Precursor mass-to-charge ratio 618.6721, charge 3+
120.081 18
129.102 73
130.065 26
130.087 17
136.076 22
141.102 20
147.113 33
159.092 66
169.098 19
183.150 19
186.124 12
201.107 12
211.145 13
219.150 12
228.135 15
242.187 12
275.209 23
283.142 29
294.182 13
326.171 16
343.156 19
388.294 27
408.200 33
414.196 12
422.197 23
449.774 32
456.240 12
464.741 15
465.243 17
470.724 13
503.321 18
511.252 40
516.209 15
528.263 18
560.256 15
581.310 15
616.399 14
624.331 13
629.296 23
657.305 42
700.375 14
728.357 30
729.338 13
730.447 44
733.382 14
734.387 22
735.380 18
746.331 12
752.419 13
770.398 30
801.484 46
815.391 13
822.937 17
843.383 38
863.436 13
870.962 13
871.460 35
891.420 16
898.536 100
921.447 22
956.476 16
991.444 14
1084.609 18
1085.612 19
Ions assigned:
* 147.11 = y1
* 275.21 = y2
* 388.29 = y3
* 503.32 = y4
* 616.40 = y5
* 730.45 = y6
* 801.48 = y7
* 898.54 = y8
* 449.77 = y8²⁺
* 1084.61 = y9
* 870.96 = y14²⁺
* 211.15 = b2
* 770.40 = b6
* 956.48 = b7
* 129.10 = y1-H2O
* 130.09 = y1-NH3
* 183.15 = a2
* 283.14 = PAN internal
* 511.25 = PANLD internal
* 528.26 = PMNK(+57.02) internal
* 657.31 = PMNK(+57.02)E internal
* 843.38 = PMNK(+57.02)EW internal
* 159.09 = imm. W
* 1085.61 = y9 13C
Matches:
1) LPMNK(+57.02)EWPANLDLKK, fair, 70%
Precursor neutral mass: 1852.994 Da

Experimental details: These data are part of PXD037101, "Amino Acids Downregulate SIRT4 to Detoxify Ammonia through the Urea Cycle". The biological material was derived from Mus musculus. Sample conditions: material: liver; extract: carbamyl-lysine peptide immunoenrichment. Peptides were generated by digestion with trypsin. Mass spectrometer: Orbitrap Fusion Lumos. Fragmentation method: HCD.